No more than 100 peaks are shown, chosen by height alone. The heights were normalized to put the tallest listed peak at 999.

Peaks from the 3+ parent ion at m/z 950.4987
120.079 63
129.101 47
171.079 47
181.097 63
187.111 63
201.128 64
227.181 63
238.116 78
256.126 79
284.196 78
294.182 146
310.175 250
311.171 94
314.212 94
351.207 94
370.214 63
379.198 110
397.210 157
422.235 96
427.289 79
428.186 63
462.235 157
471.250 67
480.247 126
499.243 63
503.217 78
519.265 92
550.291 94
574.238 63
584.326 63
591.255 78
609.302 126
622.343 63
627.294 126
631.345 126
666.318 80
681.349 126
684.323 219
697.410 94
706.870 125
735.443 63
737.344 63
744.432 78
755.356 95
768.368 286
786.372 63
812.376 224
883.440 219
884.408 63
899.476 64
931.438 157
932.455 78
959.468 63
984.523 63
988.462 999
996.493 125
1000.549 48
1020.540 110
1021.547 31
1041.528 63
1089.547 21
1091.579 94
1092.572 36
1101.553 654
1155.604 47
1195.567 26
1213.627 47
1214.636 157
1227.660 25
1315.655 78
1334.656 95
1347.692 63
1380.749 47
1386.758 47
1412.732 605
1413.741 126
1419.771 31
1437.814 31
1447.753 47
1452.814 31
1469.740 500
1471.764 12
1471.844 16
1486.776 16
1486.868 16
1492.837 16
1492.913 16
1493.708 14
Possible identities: {"(pyro)-QVVSTEGAGALLTGLGPTILGYSMQGAFK": "99%"}
Calculated monoisotopic mass: 2848.4681 Da
Mass error: +2.2 ppm
Matched intensity: 63%
Measured neutral mass: 2848.474 Da
Marked peaks:
mz,ion
120.079,immonium F
129.101,y1-18
284.196,int. ILG
294.182,y2
310.175,b3
379.198,b4-18
397.210,b4
422.235,y4
480.247,b5-18
550.291,y5
627.294,b6
666.318,b7-18
681.349,y6
684.323,b7
706.870,y13(2+)
737.344,b8-18
755.356,b8
768.368,y7
812.376,b9
931.438,y8
988.462,y9
996.493,b11
1091.579,b12-18
1101.553,y10
1214.636,y11
1315.655,y12
1380.749,b15
1412.732,y13
1413.741,y13 isotope
1419.771,b16-18
1469.740,y14

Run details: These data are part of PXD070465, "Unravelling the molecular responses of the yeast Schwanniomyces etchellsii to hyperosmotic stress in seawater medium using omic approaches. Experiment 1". Recorded for this sample: organism: Schwanniomyces etchellsii; strain: CECT 11406; material: yeast cells. The proteins underwent trypsin digestion. Run on TripleTOF 6600+.